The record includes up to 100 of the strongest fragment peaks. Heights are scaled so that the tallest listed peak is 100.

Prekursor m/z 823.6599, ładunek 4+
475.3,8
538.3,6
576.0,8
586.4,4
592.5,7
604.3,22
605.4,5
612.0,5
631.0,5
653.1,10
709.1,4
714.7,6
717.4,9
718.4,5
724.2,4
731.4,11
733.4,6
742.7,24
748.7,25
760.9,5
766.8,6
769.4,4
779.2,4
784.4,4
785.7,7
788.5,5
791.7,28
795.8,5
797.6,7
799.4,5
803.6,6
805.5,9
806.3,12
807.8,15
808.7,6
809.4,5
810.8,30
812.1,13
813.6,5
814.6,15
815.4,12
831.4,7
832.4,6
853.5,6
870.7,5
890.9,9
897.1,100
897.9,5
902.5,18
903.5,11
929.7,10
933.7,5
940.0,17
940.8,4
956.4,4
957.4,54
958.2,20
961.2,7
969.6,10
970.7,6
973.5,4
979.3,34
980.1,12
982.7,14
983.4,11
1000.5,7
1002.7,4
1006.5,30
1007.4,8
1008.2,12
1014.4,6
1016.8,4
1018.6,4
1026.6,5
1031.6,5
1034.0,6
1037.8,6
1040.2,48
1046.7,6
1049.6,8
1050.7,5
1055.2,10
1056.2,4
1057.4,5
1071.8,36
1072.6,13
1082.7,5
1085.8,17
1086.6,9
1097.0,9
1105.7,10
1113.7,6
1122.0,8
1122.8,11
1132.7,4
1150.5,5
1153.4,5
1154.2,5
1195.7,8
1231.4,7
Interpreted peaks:
475.3 → y4
604.3 → y5 +E
717.4 → y6 +I
831.4 → y7 +N
902.5 → y8 +A
1049.6 → y9 +M(ox)
1150.5 → y10 +T
1055.2 → y19++
1105.7 → y20++ +T
969.6 → b9
1082.7 → b10 +I
807.8 → b15++
929.7 → b17++ +EN
979.3 → b18++ +V
1071.8 → b20++ +GQ
1122.0 → b21++ +T
748.7 → b21+++
1195.7 → b22++ +M(ox)
897.1 → b25+++ +ANI
940.0 → b26+++ +E
982.7 → b27+++ +Q
1040.2 → b29+++ +AT
605.4 → y5 iso1
718.4 → y6 iso1
970.7 → b9 iso1
1050.7 → y9 iso1
Peptide matches: {"VEIGKDEVVITGMDKENVGQTM(ox)ANIEQATR": "99%"}
Modified residues: oxidation on M22
Monoisotopic mass: 3290.6123 Da
Matched intensity: 41%
Backbone bonds with an ion: 15 of 29
Observed mass: 3290.610 Da
Stretches of unproven order: V1-V9, G12-K15, E16-N17, G19-Q20, A28-T29

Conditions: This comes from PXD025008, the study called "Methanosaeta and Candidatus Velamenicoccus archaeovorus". Experimental condition: run type: fraction series; organism: Methanosaeta and Candidatus Velamenicoccus archaeovorus (enrichment culture); material: cells; medium: methanogenic medium with limonene as carbon source; fraction: gel slice 10. Proteins were digested with trypsin. Spectra were acquired by CID fragmentation; the instrument was LTQ Orbitrap Velos. Fragment masses are of low resolution, good to about 0.5 m/z.